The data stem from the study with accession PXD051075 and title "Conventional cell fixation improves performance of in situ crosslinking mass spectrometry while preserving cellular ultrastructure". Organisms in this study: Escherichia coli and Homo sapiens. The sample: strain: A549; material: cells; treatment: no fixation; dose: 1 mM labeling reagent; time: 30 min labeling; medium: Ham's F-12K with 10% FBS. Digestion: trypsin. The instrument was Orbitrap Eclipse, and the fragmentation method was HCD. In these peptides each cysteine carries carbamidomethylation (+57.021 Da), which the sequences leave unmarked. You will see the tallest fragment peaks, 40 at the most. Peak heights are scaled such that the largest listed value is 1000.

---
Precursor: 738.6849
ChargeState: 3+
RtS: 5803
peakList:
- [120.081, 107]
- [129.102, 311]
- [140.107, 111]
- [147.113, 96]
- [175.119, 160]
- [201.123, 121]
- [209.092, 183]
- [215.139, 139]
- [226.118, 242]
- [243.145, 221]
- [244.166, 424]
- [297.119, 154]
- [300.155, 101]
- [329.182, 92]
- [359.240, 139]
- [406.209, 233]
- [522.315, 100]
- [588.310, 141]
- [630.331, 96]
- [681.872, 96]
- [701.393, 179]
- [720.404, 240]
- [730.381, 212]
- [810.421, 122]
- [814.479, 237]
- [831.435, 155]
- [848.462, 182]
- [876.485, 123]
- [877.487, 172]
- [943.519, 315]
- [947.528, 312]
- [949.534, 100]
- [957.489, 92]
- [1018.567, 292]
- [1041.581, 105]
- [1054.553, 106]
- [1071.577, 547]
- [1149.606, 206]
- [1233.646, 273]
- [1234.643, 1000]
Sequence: EGQEDQGLTK(+56.03)DFSNSPLHR [unlikely]
Measured neutral mass: 2213.033 Da
Fragment annotation: 120.081 -> immonium F; 175.119 -> y1; 297.119 -> b3-H2O; 522.315 -> y4; 810.421 -> y7; 957.489 -> y8